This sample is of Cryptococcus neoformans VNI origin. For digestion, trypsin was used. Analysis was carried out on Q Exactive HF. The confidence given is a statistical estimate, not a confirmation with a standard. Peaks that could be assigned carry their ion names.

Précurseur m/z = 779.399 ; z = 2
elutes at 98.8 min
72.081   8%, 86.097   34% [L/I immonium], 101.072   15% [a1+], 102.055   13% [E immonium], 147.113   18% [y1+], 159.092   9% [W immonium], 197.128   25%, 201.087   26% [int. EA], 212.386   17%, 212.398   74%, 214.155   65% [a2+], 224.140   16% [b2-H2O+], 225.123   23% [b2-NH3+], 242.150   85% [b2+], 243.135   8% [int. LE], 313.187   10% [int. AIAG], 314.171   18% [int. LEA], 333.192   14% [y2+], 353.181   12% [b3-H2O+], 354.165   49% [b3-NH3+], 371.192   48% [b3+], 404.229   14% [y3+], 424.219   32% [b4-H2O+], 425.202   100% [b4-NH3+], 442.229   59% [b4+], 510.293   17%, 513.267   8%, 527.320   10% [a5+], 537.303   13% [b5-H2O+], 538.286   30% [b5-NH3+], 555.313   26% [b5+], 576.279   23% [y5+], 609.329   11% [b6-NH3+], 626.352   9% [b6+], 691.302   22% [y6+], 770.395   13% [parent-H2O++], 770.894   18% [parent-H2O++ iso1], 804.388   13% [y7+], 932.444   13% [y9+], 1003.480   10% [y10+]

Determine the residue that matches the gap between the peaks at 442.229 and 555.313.
Spacing 113.084 -> leucine or isoleucine (L/I), residue mass 113.084.

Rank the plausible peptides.
- QLEAIAGAIDGDAWK | almost certain, 99%

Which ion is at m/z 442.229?
What appears at m/z 442.229 is b4+, namely the first 4 residues (QLEA), charge 1+.

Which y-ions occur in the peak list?
y1, y2, y3, y5, y6, y7, y9 and y10.

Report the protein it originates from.
Triosephosphate isomerase (CNAG_02035, J9VT31), residues 145 to 159.